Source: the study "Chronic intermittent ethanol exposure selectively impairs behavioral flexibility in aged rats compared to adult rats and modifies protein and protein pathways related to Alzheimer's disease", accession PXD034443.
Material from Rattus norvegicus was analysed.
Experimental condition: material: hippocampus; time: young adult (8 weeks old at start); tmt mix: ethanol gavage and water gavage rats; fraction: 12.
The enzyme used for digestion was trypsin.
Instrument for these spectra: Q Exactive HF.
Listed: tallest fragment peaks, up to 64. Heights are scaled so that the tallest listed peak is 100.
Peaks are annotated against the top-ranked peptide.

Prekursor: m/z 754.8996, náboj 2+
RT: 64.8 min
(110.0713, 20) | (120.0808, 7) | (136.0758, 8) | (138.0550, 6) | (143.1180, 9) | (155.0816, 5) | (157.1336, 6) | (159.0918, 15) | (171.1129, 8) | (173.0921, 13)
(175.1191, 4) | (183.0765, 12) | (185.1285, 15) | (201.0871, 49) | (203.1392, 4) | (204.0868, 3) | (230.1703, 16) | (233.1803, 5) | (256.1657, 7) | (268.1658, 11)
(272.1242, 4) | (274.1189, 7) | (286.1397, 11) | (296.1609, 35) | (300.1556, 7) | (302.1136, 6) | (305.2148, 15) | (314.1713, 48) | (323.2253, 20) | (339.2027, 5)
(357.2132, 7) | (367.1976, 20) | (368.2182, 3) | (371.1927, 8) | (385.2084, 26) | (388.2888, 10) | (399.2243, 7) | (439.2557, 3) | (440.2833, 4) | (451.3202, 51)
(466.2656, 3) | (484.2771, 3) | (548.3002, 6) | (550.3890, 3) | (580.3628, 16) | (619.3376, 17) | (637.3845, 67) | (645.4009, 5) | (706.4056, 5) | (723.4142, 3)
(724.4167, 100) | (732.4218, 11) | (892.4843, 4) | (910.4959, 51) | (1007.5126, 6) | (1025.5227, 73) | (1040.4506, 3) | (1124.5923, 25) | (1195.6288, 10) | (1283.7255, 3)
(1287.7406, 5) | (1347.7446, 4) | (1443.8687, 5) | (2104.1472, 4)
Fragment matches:
143.1180 → AV-CO internal
157.1336 → AL-CO internal
159.0918 → immonium W
171.1129 → AV internal
173.0921 → a2
183.0765 → b2-H2O
185.1285 → AL internal
201.0871 → b2
256.1657 → ALA internal
274.1189 → WS internal
286.1397 → AVD internal
296.1609 → b3-H2O
302.1136 → DW internal
305.2148 → tag ion
314.1713 → b3
357.2132 → a4
367.1976 → b4-H2O
385.2084 → b4
399.2243 → LAVD internal
451.3202 → y1
466.2656 → b5-H2O
484.2771 → b5
580.3628 → y2
637.3845 → y3
706.4056 → y4-H2O
724.4167 → y4
892.4843 → y5-H2O
910.4959 → y5
1007.5126 → y6-H2O
1025.5227 → y6
1124.5923 → y7
1195.6288 → y8
Sequences that fit:
  EALAVDWSGEK[+304.2071], 99%
Modified residues: a TMTpro tag on K11
Formula: C61[13C]7H106N14[15N]2O22
Intensity explained: 77%
Backbone bonds with an ion: 9 of 10
Order not shown by the fragments: E1-A2